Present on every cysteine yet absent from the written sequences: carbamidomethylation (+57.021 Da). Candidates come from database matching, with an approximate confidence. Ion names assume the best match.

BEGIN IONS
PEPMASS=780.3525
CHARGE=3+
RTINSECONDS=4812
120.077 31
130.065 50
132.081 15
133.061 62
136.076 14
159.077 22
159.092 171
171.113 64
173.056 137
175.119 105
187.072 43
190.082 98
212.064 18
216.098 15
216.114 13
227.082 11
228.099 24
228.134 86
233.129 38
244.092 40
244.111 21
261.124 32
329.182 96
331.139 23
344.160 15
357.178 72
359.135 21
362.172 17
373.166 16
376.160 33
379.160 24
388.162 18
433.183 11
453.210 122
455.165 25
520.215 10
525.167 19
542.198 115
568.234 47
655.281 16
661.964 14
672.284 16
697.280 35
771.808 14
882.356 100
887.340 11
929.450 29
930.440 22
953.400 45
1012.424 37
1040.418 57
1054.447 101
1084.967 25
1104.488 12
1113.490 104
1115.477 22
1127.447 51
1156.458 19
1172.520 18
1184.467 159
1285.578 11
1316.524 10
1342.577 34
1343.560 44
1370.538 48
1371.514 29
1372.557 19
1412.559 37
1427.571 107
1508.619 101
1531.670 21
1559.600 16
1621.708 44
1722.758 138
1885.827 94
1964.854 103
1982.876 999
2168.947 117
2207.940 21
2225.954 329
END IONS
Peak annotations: imm. Y = 136.076, int GE-CO = 159.077, b2 = 171.113, y1 = 175.119, int GE = 187.072, b3 = 228.134, int PY-CO = 233.129, int GGE = 244.092, int PY = 261.124, a4 = 329.182, int PYT-H2O = 344.160, b4 = 357.178, int PYT = 362.172, y3 = 453.210, y4 = 568.234, y5 = 697.280, y7 = 882.356, y8 = 953.400, y9 = 1054.447, y19 2+ = 1084.967, y20-H2O 2+ = 1104.488, y20 2+ = 1113.490, y13 = 1508.619, y14 = 1621.708, y15 = 1722.758, y16 = 1885.827, y17-H2O = 1964.854, y17 = 1982.876, y19 = 2168.947, y20-H2O = 2207.940, y20 = 2225.954
Candidates:
#1 IGGEPYTLGLFDTAGQEDYDR plus a sodium ion in place of a proton (+21.982 Da), site not determined (0.90)
Observed mass: 2338.036 Da

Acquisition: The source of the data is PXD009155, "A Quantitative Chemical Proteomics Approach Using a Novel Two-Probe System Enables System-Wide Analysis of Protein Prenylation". The study covers Homo sapiens and Mus musculus. Protein digestion was performed with trypsin. Acquisition was done on Q Exactive.